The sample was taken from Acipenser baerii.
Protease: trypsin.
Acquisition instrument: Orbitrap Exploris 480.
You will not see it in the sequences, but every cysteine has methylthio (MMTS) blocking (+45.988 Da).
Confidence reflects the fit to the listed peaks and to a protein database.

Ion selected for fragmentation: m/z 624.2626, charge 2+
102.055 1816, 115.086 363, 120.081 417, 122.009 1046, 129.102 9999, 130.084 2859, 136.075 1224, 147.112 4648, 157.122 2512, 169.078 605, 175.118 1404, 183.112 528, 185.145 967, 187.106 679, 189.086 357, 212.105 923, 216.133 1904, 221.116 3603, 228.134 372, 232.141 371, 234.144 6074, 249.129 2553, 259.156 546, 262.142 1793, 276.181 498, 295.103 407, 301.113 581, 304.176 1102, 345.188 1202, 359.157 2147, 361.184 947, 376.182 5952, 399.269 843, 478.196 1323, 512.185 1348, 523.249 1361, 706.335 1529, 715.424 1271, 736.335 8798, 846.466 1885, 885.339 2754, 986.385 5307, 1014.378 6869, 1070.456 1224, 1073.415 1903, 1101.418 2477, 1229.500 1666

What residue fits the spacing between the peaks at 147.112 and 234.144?
The distance between the peaks is 87.032, which fits the residue mass of serine (S), 87.032.

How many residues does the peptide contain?
It contains 10 residues.

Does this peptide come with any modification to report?
Nope.

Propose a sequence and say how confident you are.
#1 RFPGYDCESK, probability 98%

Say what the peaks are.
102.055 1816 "E immonium", 115.086 363 "?", 120.081 417 "F immonium", 122.009 1046 "?", 129.102 9999 "y1-H2O", 130.084 2859 "y1-NH3", 136.075 1224 "Y immonium", 147.112 4648 "y1", 157.122 2512 "?", 169.078 605 "?", 175.118 1404 "?", 183.112 528 "?", 185.145 967 "?", 187.106 679 "?", 189.086 357 "?", 212.105 923 "?", 216.133 1904 "y2-H2O", 221.116 3603 "?", 228.134 372 "?", 232.141 371 "?", 234.144 6074 "y2", 249.129 2553 "?", 259.156 546 "?", 262.142 1793 "?", 276.181 498 "a2", 295.103 407 "?", 301.113 581 "?", 304.176 1102 "b2", 345.188 1202 "?", 359.157 2147 "?", 361.184 947 "?", 376.182 5952 "?", 399.269 843 "?", 478.196 1323 "?", 512.185 1348 "y4", 523.249 1361 "?", 706.335 1529 "?", 715.424 1271 "?", 736.335 8798 "b6", 846.466 1885 "?", 885.339 2754 "b7", 986.385 5307 "a8", 1014.378 6869 "b8", 1070.456 1224 "?", 1073.415 1903 "y9-H2O", 1101.418 2477 "b9", 1229.500 1666 "?"

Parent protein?
Large ribosomal subunit protein uL18 (EOD39_10857, A0A662YTB2, Acipenser ruthenus), residues 184 to 193; it is shared, with other genes numbering 3.

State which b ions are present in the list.
b2, b6, b7, b8 and b9.